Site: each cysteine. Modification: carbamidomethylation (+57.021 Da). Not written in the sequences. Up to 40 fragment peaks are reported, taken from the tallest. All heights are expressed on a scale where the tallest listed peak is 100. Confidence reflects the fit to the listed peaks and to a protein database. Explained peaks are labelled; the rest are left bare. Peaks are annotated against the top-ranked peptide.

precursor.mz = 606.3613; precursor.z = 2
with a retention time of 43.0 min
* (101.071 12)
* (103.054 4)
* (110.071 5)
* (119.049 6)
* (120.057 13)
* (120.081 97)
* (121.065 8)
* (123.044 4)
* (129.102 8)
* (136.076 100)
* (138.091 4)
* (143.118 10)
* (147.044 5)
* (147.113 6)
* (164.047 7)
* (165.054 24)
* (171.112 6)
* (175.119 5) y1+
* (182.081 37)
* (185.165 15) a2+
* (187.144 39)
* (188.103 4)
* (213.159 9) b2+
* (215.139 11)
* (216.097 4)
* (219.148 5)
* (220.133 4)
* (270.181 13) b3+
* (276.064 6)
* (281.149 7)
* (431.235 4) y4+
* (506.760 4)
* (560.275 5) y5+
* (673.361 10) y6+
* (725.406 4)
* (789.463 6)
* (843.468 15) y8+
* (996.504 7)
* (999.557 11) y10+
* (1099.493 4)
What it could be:
1) VLGVGILEAANR (prob. 0.99)
PTMs: none
Calculated mass: 1210.7034 Da
Mass error: +3.9 ppm
Measured neutral mass: 1210.708 Da
Residues whose order the peaks leave open: V1-L2, G5-I6, A9-N11

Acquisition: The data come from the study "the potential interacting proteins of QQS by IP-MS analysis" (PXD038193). The specimen is from Arabidopsis thaliana. The sample: material: anthers; time: flower stage 12-15; genotype: QQS overexpression (35S:QQS-Flag); extract: anti-FLAG immunoprecipitation. The peptides result from digestion with trypsin. Fragmentation was carried out by HCD, with LTQ as the instrument.